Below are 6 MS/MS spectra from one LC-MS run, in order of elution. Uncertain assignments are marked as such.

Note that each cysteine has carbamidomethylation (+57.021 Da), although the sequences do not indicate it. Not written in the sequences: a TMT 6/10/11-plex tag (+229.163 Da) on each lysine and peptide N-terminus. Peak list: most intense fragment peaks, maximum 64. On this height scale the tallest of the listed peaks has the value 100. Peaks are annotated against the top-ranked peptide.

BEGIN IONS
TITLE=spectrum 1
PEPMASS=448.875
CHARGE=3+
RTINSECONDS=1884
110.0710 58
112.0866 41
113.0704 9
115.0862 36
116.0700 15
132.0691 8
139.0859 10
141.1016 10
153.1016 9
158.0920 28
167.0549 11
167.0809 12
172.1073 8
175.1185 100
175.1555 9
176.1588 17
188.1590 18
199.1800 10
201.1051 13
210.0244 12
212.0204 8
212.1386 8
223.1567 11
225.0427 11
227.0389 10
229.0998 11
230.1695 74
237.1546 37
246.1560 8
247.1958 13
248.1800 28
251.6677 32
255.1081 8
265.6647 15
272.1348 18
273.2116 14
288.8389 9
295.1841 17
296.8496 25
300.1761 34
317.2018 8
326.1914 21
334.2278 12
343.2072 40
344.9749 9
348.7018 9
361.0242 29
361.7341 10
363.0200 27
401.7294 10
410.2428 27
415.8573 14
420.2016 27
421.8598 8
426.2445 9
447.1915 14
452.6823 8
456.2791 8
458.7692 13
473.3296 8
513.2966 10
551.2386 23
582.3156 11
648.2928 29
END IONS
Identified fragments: none made
What it could be: none found

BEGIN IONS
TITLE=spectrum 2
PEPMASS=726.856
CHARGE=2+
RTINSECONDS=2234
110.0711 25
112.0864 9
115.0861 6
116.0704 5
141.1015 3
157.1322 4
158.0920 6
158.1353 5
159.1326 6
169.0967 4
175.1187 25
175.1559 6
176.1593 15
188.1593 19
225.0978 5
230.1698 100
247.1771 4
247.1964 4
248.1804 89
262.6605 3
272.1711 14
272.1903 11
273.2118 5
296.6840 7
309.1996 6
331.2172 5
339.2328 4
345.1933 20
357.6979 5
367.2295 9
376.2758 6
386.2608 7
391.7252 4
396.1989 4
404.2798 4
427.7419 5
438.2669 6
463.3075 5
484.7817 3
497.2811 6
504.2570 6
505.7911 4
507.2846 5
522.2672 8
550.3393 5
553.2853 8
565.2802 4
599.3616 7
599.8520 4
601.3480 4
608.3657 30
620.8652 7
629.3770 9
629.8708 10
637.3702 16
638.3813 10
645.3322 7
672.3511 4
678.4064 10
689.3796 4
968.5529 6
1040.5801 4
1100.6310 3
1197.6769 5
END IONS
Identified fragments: none made
What it could be: unassigned

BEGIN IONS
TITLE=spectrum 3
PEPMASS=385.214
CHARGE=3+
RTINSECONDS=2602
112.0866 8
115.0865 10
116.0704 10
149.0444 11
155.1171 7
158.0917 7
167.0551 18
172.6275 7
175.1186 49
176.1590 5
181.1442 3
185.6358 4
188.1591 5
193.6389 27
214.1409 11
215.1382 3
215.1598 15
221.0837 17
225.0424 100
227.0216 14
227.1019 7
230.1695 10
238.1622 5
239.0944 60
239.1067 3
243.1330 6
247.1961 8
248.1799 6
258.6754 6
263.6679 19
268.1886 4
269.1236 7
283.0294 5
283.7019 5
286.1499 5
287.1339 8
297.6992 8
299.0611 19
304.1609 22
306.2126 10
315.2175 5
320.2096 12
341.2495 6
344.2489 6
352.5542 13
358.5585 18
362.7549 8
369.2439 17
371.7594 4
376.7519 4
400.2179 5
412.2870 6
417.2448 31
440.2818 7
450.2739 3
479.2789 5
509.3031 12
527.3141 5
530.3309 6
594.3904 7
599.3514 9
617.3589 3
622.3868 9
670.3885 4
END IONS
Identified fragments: y1 at 175.1186 | y2 at 304.1609 | y3 at 417.2448 | y4 at 530.3309 | b1^2 at 193.6389 | y1-17 at 158.0917 | y2-18 at 286.1499 | y2-17 at 287.1339 | y3-17 at 400.2179 | y5-98 at 599.3514 | y6-98 at 670.3885 | b2-17 at 440.2818 | b3-98^2 at 263.6679 | b4-98^2 at 320.2096 | b5-98^2 at 376.7519 | precursor-98^3 at 352.5542 | immonium R-17 at 112.0866 | intact tag at 230.1695
What it could be:
1. RAS(+79.97)LLER - 0.98
Theoretical neutral mass: 1152.6219 Da; Share of listed intensity explained: 32%; Bond coverage: 5 of 6; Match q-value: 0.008

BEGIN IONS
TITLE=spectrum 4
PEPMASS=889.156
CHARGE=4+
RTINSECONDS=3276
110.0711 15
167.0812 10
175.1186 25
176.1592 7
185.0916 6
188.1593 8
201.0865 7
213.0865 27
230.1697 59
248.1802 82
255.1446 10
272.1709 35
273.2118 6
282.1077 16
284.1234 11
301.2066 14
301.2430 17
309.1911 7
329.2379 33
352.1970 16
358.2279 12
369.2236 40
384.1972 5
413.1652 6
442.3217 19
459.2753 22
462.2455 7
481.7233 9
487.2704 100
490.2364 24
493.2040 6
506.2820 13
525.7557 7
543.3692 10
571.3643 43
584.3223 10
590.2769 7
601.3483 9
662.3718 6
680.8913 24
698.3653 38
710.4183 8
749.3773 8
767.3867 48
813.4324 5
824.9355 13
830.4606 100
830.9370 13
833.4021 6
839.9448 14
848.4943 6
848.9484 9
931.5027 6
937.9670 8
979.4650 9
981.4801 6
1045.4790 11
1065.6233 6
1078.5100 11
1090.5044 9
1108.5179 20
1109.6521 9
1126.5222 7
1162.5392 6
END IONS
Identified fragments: none made
What it could be: none found

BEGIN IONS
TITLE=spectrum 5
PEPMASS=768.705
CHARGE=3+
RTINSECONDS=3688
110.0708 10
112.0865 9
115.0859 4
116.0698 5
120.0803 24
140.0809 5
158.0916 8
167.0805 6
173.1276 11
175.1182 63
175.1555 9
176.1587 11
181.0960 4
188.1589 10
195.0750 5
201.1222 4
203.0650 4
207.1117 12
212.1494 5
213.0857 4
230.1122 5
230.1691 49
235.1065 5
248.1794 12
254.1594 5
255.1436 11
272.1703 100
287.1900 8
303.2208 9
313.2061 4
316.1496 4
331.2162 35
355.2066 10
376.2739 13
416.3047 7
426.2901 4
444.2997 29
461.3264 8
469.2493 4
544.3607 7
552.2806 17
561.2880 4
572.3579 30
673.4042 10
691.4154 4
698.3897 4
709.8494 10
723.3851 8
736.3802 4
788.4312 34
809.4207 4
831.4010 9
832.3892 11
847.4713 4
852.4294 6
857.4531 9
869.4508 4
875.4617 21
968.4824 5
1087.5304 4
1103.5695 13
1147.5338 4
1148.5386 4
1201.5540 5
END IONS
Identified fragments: y1 at 175.1182 | y2 at 272.1703 | b1 at 331.2162 | b2 at 444.2997 | b3 at 572.3579 | b4 at 673.4042 | b5 at 788.4312 | b6 at 875.4617 | b8 at 1103.5695 | y1-17 at 158.0916 | y2-18 at 254.1594 | y2-17 at 255.1436 | y3-98 at 355.2066 | y7-98 at 869.4508 | y9-98^2 at 552.2806 | y12-98^2 at 709.8494 | b2-18 at 426.2901 | b6-18 at 857.4531 | a1 at 303.2208 | a2 at 416.3047 | a3 at 544.3607 | a6 at 847.4713 | SI-28 internal at 173.1276 | SI internal at 201.1222 | DS internal at 203.0650 | SF-28 internal at 207.1117 | QT internal at 230.1122 | SF internal at 235.1065 | DSI internal at 316.1496 | immonium R-17 at 112.0865 | immonium F at 120.0803 | intact tag at 230.1691
What it could be:
1. TLQTDSIDSFETQRT(+79.97)PR - 0.95
Theoretical neutral mass: 2303.0998 Da; Share of listed intensity explained: 74%; Bond coverage: 9 of 16

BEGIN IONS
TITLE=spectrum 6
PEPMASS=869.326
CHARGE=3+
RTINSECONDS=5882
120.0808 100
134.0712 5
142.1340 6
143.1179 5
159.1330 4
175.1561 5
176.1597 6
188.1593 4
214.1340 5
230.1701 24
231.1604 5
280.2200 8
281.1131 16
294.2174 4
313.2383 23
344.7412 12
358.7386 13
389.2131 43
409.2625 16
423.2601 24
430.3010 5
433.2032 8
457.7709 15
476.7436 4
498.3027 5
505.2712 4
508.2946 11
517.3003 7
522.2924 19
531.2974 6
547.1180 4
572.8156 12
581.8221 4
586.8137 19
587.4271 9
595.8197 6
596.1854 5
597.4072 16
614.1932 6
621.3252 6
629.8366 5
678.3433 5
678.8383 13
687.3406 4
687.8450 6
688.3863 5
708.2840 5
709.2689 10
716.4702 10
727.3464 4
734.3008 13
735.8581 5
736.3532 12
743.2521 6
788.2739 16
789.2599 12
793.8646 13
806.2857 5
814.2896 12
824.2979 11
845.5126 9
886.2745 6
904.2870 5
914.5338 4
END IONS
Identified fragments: none made
What it could be: unidentified

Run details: The sample is from Homo sapiens. Recorded for this sample: strain: KKU-213; material: biliary tract cancer cells; extract: IMAC phosphopeptide enrichment. Protease used: trypsin. The experiment used Q Exactive as its mass spectrometer.